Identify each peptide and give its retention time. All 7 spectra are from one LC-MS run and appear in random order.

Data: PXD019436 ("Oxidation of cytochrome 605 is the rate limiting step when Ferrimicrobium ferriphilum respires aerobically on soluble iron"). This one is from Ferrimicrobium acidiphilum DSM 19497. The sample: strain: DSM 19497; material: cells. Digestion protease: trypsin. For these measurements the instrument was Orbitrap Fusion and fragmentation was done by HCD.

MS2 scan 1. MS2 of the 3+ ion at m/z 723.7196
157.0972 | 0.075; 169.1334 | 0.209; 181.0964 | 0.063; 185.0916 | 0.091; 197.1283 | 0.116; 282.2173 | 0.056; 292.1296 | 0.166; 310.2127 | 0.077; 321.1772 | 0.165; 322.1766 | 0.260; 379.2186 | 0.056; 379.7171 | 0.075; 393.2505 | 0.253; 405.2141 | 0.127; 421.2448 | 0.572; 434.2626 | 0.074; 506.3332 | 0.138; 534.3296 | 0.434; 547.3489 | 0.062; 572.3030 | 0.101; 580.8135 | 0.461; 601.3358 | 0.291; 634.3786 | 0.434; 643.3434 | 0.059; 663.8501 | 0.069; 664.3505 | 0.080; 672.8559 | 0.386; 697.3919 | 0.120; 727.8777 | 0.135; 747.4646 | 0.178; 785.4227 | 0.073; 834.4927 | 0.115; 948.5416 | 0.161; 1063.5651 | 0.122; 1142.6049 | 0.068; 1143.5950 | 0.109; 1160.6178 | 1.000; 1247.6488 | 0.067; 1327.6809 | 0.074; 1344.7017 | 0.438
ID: [Gln->pyro-Glu]-QLPVIYQPSPDNSISLISSK, probability 0.99
Marked peaks: 321.18 y3 +SSK, 434.26 y4 +I, 547.35 y5 +L, 634.38 y6 +S, 747.46 y7 +I, 834.49 y8 +S, 948.54 y9 +N, 1063.57 y10 +D, 1160.62 y11 +P, 580.81 y11(2+), 1247.65 y12 +S, 1344.70 y13 +P, 672.86 y13(2+), 322.18 b3 +[Gln->pyro-Glu]-QLP, 421.24 b4 +V, 534.33 b5 +I, 697.39 b6 +Y, 1142.60 y11-H2O, 1143.60 y11-NH3, 572.30 y11-NH3(2+), 1327.68 y13-NH3, 663.85 y13-H2O(2+), 727.88 y14-H2O(2+), 197.13 a2, 393.25 a4, 506.33 a5, 157.10 PS-CO internal, 185.09 PS internal, 292.13 YQ internal, 310.21 LPV internal, 405.21 IYQ internal, 601.34 PVIYQ internal, 664.35 y13-H2O(2+)+i
tR = 47.6 min

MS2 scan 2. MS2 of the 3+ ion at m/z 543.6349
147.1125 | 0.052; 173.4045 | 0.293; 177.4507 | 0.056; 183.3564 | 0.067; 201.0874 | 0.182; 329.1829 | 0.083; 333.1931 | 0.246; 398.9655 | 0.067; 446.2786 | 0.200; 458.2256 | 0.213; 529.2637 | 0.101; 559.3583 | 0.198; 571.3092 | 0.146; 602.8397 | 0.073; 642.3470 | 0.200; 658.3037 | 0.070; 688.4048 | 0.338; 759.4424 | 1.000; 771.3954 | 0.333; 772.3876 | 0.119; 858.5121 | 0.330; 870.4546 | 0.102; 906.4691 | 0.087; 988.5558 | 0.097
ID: IAESGLAEVAELLWK, probability 0.99
Marked peaks: 147.11 y1 +K, 333.19 y2 +W, 446.28 y3 +L, 559.36 y4 +L, 688.40 y5 +E, 759.44 y6 +A, 858.51 y7 +V, 458.23 b5, 571.31 b6 +L, 642.35 b7 +A, 771.40 b8 +E, 870.45 b9 +V, 201.09 AE internal, 329.18 SGLA internal
tR = 54.1 min

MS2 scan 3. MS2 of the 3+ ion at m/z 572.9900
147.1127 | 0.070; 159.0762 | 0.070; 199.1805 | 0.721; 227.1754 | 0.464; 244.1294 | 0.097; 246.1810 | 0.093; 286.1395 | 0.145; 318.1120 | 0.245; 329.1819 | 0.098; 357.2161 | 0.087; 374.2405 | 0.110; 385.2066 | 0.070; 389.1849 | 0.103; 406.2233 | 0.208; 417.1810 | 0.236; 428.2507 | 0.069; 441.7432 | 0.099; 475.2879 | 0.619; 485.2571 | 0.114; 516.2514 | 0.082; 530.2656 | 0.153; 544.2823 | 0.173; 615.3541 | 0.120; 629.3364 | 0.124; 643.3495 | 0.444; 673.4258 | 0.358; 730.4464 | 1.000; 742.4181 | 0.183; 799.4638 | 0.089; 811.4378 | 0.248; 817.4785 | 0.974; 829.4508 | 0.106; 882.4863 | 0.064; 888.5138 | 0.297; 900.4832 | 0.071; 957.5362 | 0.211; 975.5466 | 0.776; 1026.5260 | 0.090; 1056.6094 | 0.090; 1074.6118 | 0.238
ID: LIMGEVVSASGVVTQVK, probability 0.99
Marked peaks: 147.11 y1 +K, 246.18 y2 +V, 374.24 y3 +Q, 475.29 y4 +T, 673.43 y6 +VV, 730.45 y7 +G, 817.48 y8 +S, 888.51 y9 +A, 975.55 y10 +S, 1074.61 y11 +V, 227.18 b2 +LI, 544.28 b5 +MGE, 643.35 b6 +V, 742.42 b7 +V, 829.45 b8 +S, 900.48 b9 +A, 357.22 y3-NH3, 799.46 y8-H2O, 957.54 y10-H2O, 1056.61 y11-H2O, 811.44 b8-H2O, 1026.53 b11-H2O, 199.18 a2, 615.35 a6, 159.08 SA internal, 244.13 SGV internal, 286.14 GEV internal, 318.11 MGE internal, 329.18 VTQ internal, 385.21 GEVV internal, 417.18 MGEV internal, 428.25 VVTQ internal
tR = 39.4 min

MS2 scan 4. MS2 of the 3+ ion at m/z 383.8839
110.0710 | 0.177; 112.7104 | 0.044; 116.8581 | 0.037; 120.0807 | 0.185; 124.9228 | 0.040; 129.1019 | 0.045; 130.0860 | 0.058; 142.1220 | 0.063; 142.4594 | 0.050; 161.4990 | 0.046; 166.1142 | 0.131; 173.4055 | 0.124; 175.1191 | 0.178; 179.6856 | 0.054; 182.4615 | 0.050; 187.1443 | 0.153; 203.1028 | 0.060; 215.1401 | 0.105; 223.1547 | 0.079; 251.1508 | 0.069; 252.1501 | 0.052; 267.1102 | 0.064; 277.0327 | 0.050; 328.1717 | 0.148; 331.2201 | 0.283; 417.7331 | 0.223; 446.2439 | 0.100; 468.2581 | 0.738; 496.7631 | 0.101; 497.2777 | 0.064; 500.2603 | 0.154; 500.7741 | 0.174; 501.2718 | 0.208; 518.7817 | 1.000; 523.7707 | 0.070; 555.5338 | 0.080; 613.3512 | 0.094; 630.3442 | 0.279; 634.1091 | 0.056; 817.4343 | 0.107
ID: ITTGFLADRR, probability 0.99
Marked peaks: 175.12 y1 +R, 331.22 y2 +R, 166.11 y2(2+), 446.24 y3 +D, 417.73 y7(2+), 468.26 y8(2+) +T, 518.78 y9(2+) +T, 215.14 b2 +IT, 500.26 y4-NH3, 817.43 y7-NH3, 187.14 a2, 203.10 TT internal, 120.08 immonium F
tR = 23.4 min

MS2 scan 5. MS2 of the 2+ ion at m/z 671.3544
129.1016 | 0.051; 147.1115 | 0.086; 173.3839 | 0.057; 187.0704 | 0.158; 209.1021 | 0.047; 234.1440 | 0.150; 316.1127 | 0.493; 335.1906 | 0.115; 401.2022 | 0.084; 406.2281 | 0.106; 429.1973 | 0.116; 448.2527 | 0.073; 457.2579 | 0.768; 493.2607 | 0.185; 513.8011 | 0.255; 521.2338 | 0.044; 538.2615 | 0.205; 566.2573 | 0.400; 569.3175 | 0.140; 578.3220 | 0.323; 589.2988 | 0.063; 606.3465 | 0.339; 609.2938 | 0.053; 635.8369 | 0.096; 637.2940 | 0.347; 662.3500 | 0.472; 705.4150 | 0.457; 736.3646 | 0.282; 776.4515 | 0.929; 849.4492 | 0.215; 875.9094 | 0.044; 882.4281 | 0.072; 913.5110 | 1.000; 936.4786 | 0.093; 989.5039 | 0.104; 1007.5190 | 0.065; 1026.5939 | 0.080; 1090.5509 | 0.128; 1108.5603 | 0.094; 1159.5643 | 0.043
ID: ADEIHAVLSATSK, probability 0.99
Marked peaks: 147.11 y1 +K, 234.14 y2 +S, 335.19 y3 +T, 406.23 y4 +A, 493.26 y5 +S, 606.35 y6 +L, 705.42 y7 +V, 776.45 y8 +A, 913.51 y9 +H, 457.26 y9(2+), 1026.59 y10 +I, 513.80 y10(2+), 578.32 y11(2+) +E, 635.84 y12(2+) +D, 187.07 b2 +AD, 316.11 b3 +E, 429.20 b4 +I, 566.26 b5 +H, 637.29 b6 +A, 736.36 b7 +V, 849.45 b8 +L, 936.48 b9 +S, 1007.52 b10 +A, 1108.56 b11 +T, 129.10 y1-H2O, 448.25 y9-H2O(2+), 569.32 y11-H2O(2+), 989.50 b10-H2O, 1090.55 b11-H2O, 589.30 b12-H2O(2+), 401.20 a4, 538.26 a5, 662.35 parent-H2O(2+), 209.10 HA internal
tR = 26.8 min

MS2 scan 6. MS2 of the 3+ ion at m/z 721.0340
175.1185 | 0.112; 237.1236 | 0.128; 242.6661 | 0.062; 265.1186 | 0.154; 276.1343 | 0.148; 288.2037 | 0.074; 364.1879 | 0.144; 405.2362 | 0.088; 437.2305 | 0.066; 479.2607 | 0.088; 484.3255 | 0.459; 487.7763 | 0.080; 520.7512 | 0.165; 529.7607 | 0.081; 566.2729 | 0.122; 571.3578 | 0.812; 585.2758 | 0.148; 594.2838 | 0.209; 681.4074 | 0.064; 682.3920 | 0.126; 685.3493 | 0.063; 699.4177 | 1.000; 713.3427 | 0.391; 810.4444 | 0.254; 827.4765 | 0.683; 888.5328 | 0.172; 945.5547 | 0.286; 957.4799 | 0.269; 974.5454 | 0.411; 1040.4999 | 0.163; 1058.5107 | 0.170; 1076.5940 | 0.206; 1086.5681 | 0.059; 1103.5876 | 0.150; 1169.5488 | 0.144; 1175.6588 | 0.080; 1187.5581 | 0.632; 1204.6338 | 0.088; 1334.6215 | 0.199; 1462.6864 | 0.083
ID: WLHEFPFTEFQQSPVLR, probability 0.98
Marked peaks: 175.12 y1 +R, 288.20 y2 +L, 484.33 y4 +PV, 242.67 y4(2+), 571.36 y5 +S, 699.42 y6 +Q, 827.48 y7 +Q, 974.55 y8 +F, 487.78 y8(2+), 1103.59 y9 +E, 1204.63 y10 +T, 437.23 b3 +WLH, 566.27 b4 +E, 713.34 b5 +F, 1058.51 b8 +PFT, 529.76 b8(2+), 1187.56 b9 +E, 594.28 b9(2+), 1334.62 b10 +F, 1462.69 b11 +Q, 681.41 y6-H2O, 682.39 y6-NH3, 810.44 y7-NH3, 405.24 y7-H2O(2+), 479.26 y8-NH3(2+), 1086.57 y9-NH3, 1040.50 b8-H2O, 520.75 b8-H2O(2+), 1169.55 b9-H2O, 585.28 b9-H2O(2+), 685.35 a5, 276.13 FQ internal
tR = 42.4 min

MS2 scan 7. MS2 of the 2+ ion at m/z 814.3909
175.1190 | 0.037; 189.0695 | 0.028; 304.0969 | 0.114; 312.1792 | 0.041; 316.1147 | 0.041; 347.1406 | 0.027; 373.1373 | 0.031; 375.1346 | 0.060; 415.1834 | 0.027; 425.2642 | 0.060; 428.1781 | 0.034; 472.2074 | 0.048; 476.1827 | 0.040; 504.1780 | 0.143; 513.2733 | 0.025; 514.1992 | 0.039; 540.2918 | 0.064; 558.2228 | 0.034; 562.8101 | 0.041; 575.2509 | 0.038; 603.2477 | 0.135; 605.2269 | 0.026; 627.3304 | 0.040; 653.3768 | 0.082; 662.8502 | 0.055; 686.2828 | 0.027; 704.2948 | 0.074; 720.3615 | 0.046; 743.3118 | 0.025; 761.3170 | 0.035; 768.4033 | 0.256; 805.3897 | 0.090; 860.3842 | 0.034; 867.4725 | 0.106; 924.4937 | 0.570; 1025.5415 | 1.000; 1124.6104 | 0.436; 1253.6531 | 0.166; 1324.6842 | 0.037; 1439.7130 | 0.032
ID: GMDAEVTGVDIDLHR, probability 0.99
Marked peaks: 175.12 y1 +R, 312.18 y2 +H, 425.26 y3 +L, 540.29 y4 +D, 653.38 y5 +I, 768.40 y6 +D, 867.47 y7 +V, 924.49 y8 +G, 1025.54 y9 +T, 513.27 y9(2+), 1124.61 y10 +V, 562.81 y10(2+), 1253.65 y11 +E, 627.33 y11(2+), 1324.68 y12 +A, 662.85 y12(2+), 1439.71 y13 +D, 720.36 y13(2+), 189.07 b2 +GM, 304.10 b3 +D, 375.13 b4 +A, 504.18 b5 +E, 603.25 b6 +V, 704.29 b7 +T, 761.32 b8 +G, 860.38 b9 +V, 686.28 b7-H2O, 743.31 b8-H2O, 347.14 a4, 476.18 a5, 575.25 a6, 805.39 parent-H2O(2+), 316.11 DAE internal, 415.18 DAEV internal
tR = 30.6 min